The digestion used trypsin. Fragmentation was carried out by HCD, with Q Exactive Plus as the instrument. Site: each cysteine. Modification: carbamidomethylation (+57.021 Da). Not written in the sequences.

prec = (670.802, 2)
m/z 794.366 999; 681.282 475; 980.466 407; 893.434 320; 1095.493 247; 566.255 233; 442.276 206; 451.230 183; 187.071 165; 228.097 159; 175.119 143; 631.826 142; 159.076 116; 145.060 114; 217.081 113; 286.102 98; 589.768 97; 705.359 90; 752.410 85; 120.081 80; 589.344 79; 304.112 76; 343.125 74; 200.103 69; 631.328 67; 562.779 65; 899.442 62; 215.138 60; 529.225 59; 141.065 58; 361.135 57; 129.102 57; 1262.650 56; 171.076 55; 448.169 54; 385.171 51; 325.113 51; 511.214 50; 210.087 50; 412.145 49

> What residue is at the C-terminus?
It is arginine (R).

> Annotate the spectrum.
175.12 y1, 451.23 y3, 566.26 y4, 681.28 y5, 794.37 y6, 893.43 y7, 980.47 y8, 1095.49 y9, 145.06 b2, 361.14 b4, 448.17 b5, 589.77 y10-H2O^2+, 228.10 b3-H2O, 343.13 b4-H2O, 529.23 b6-H2O, 217.08 internal TD, 286.10 internal STD-H2O, 304.11 internal STD, 120.08 imm. F

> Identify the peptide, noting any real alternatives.
#1 GSTDSVLDDFER	very strong, 99%
Further peaks fit a co-eluting peptide: TGGPQM[Oxidation]YFPLGR [z=2] - 159.08 b2, 442.28 y4, 589.34 y5, 752.41 y6, 899.44 y7